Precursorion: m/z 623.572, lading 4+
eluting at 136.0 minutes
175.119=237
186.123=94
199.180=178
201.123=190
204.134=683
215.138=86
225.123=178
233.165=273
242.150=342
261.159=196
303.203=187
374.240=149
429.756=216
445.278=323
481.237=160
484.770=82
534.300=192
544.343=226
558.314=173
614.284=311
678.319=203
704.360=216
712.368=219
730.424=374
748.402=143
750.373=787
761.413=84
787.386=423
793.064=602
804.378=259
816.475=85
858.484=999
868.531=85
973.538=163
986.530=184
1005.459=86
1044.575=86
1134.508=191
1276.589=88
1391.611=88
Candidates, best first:
  LQDNVREDLYEAADKWVAAVGK picked at isotope +1 | fairly high
Mods: none
Explained intensity: 49%
Cleavages seen: 13 of 21
Protein: Prostaglandin E synthase 2 (PTGES2, Q9H7Z7)
Order not fixed by the main ion series: D3-L9, Y10-E11, G21-K22
Peak assignments: 204.134: y2+; 303.203: y3+; 374.240: y4+; 445.278: y5+; 544.343: y6+; 730.424: y7+; 429.756: y8++; 973.538: y9+; 1044.575: y10+; 558.314: y11++; 704.360: y13++; 750.373: y20+++; 793.064: y21+++; 242.150: b2+; 186.123: y2-H2O+; 225.123: b2-NH3+

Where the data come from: Biological source: Homo sapiens. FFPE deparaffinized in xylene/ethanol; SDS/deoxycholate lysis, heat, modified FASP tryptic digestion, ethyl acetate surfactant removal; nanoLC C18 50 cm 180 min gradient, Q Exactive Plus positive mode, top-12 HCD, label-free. Sample conditions: material: colon mucosal biopsy (sigmoid colon); clinical group: healthy; treatment: snap frozen; time: 0 min before stabilization; method: label-free nanoLC-MS/MS, Q Exactive Plus, positive HCD. Proteins were subjected to digestion with trypsin. Fragment ions were generated by HCD.